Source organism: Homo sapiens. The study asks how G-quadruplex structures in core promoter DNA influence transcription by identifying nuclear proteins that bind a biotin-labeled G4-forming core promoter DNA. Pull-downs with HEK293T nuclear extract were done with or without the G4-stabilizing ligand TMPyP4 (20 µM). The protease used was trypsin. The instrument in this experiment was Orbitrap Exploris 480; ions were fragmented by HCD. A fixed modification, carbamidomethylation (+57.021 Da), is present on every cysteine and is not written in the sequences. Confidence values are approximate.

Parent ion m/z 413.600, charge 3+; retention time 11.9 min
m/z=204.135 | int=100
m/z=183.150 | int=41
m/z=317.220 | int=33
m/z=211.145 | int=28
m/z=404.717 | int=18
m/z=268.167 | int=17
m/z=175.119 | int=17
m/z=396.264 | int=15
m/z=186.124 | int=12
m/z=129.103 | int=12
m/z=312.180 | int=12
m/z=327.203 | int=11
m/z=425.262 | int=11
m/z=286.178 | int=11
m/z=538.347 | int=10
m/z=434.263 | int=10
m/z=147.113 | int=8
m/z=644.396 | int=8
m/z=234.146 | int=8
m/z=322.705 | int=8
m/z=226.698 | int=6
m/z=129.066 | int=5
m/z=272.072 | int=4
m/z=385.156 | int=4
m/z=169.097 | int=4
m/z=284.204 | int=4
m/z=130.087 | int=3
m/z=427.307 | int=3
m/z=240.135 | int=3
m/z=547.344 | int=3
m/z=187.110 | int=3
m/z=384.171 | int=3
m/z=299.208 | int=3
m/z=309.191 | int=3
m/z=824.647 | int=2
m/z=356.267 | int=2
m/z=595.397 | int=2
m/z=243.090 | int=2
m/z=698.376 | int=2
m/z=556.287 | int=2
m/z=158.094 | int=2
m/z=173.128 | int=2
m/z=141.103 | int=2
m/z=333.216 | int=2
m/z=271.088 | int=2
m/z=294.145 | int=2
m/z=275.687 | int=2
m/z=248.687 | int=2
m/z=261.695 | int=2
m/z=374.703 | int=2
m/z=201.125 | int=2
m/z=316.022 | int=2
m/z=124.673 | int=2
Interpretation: KKVPAAPITVSK (confidence 90%)
PTMs: none
Molecular formula: C57H103N15O15
Calculated monoisotopic mass: 1237.7758 Da
Backbone bonds with an ion: 8 of 11
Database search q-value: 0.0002
Source protein: Zinc finger protein 512B (ZNF512B, Q96KM6)
Location: 471-482
Observed mass: 1237.778 Da
Order not fixed by the main ion series: P4-A6
Matched peaks:
m/z 129.10: b2^2
m/z 130.09: y1-17
m/z 147.11: y1
m/z 234.15: y2
m/z 322.71: y6^2
m/z 333.22: y3
m/z 356.27: b3
m/z 434.26: y4
m/z 547.34: y5
m/z 595.40: b6
m/z 644.40: y6